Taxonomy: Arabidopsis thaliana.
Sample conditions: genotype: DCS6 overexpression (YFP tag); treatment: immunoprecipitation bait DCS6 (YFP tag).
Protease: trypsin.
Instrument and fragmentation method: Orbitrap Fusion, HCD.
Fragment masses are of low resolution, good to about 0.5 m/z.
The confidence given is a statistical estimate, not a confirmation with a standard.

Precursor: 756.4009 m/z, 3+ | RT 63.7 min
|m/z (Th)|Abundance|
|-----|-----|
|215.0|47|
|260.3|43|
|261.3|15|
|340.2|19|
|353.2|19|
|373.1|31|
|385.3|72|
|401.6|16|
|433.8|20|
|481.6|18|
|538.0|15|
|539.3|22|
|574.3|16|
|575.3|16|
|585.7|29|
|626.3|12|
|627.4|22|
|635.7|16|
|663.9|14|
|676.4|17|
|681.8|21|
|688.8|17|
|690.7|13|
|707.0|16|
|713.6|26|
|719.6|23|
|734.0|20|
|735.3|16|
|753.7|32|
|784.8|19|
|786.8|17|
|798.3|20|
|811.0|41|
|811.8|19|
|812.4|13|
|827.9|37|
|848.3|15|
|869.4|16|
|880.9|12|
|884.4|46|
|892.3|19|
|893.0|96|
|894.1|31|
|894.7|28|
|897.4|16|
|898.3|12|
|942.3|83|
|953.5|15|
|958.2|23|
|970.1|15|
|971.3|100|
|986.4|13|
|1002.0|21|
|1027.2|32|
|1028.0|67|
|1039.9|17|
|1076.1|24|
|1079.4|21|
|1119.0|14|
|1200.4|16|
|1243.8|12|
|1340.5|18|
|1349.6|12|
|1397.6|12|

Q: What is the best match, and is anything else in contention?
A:
1. DVLGVYDRPPSPSEPDAVLLK (confidence 99%)

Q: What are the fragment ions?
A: b2 215.0 | y2 260.3 | y3 373.1 | b4 385.3 | y14²⁺ 753.7 | y15²⁺ 811.0 | y8 884.4 | y16²⁺ 892.3 | y17²⁺ 942.3 | y9-H2O 953.5 | y9 971.3 | y19²⁺ 1027.2 | y13 1349.6

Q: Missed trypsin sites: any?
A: Count: 0.

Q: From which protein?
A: Isopentenyl phosphate kinase (IPK, Q8H1F7), residues 223 to 243 (other genes whose proteins hold it: 2).